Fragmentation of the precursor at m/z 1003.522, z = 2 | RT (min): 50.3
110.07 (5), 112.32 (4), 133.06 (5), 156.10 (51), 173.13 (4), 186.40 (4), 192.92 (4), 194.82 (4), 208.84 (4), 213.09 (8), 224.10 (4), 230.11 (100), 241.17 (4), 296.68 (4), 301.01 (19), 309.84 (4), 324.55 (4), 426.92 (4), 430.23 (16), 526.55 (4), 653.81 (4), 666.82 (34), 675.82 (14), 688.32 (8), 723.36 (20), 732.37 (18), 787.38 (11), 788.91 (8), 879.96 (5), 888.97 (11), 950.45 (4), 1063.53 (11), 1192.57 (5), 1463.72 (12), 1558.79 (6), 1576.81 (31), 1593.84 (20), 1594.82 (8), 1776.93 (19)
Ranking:
1. ALNDHHVYLEGTLLK[Lactyl]PN (confidence 90%)
Modified residues: lactylation on K15; Molecular formula: C90H140N24O28; Theoretical neutral mass: 2005.0269 Da; Intensity explained: 69%; Bonds covered: 10 of 16; Protein: Fructose-bisphosphate aldolase (LOC113208513, A0A6J1SS56); Peptide ends: one end was not made by the enzyme; Order not shown by the fragments: A1-H6, G11-T12
Identified fragments: 110.07 immonium H, 133.06 y1, 213.09 y2-17, 230.11 y2, 430.23 y3, 666.82 b12-18^2, 675.82 b12^2, 688.32 b6, 723.36 b13-18^2, 732.37 b13^2, 787.38 b7, 788.91 b14^2, 879.96 b15-18^2, 888.97 b15^2, 950.45 b8, 1063.53 b9, 1192.57 b10, 1463.72 b13, 1558.79 b14-18, 1576.81 b14, 1776.93 b15

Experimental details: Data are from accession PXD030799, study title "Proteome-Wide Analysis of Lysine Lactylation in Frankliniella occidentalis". In terms of species, the sample is from Frankliniella sp. BIOUG14947-G11. Sample details: material: whole insect; extract: anti-lactyllysine immunoaffinity enrichment. Proteolysis was carried out with trypsin. The measurements used Q Exactive HF as the mass spectrometer and HCD for fragmentation.